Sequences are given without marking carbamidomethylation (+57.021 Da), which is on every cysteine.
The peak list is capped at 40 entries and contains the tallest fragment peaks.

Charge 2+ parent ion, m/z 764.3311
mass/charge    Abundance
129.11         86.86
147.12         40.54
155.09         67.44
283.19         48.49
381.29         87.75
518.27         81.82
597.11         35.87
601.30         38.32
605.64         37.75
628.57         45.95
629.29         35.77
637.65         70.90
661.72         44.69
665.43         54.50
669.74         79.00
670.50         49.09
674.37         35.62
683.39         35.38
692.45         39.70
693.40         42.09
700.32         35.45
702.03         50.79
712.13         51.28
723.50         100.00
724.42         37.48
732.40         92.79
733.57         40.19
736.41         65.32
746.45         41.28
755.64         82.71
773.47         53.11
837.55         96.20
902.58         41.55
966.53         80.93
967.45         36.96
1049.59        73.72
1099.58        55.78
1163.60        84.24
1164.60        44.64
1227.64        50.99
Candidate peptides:
  ATQNM[+15.9949]ETAM[+15.9949]HSFK (confidence 0.99)
Molecular formula: C62H98N18O23S2
Monoisotopic mass: 1526.6494 Da
Intensity explained: 32%
Organism: Exaiptasia diaphana
Observed mass: 1526.648 Da
Order taken from the database: A1-Q3, N4-M5, S11-F12
Peak assignments: {"147.12": "y1", "381.29": "y3", "518.27": "y4", "665.43": "y5", "736.41": "y6", "837.55": "y7", "966.53": "y8", "1227.64": "y10", "283.19": "b3-18", "755.64": "p-18^2+", "967.45": "y8 isotope"}

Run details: Species sampled: Exaiptasia diaphana. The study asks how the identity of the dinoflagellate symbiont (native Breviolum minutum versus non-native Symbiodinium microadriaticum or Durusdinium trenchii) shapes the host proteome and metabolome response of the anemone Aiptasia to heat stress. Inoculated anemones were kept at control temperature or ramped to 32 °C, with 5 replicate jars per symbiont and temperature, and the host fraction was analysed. Recorded for this sample: material: host tissue fraction (symbionts removed). The peptides come from proteins digested with trypsin. The spectra come from Orbitrap Fusion Lumos, and fragmentation was by HCD. Fragments were measured at unit resolution, so match them within 0.5 m/z.